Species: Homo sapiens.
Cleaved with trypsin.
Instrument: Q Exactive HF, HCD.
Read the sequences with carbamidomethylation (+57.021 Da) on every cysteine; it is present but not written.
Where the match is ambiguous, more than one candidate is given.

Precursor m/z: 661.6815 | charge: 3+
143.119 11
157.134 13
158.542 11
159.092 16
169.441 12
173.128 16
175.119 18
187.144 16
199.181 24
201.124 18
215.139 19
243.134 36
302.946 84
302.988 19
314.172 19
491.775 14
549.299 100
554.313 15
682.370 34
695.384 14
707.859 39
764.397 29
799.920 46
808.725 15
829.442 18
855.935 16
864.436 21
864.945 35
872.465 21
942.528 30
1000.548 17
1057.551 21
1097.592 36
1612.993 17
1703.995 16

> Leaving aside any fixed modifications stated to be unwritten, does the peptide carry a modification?
No modification to report.

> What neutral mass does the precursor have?
The calculation (m/z − 1.00728) × 3 returns 1982.023 Da.

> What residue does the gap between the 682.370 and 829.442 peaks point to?
Subtraction gives 147.072, which matches the residue mass of phenylalanine (F) (147.068).

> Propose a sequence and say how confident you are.
AALEAIDELDLFGAHGGRK
Chance of being right: 99%

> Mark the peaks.
554.31 is y5 | 682.37 is y7 | 829.44 is y8 | 942.53 is y9 | 1057.55 is y10 | 707.86 is y13^2 | 764.40 is y14^2 | 799.92 is y15^2 | 864.44 is y16^2 | 855.94 is y16-NH3^2 | 314.17 is internal-ALE | 864.95 is y16^2 13C

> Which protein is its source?
Phosphorylase b kinase regulatory subunit alpha, liver isoform (PHKA2, P46019), residues 207 to 225.

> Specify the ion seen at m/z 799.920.
You are looking at y15^2 at m/z 799.920, which corresponds to the last 15 residues (AIDELDLFGAHGGRK), charge 2+.

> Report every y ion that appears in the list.
y5, y7, y8, y9, y10, y13, y14, y15 and y16.

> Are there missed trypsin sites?
Count: 1. Location: after R18.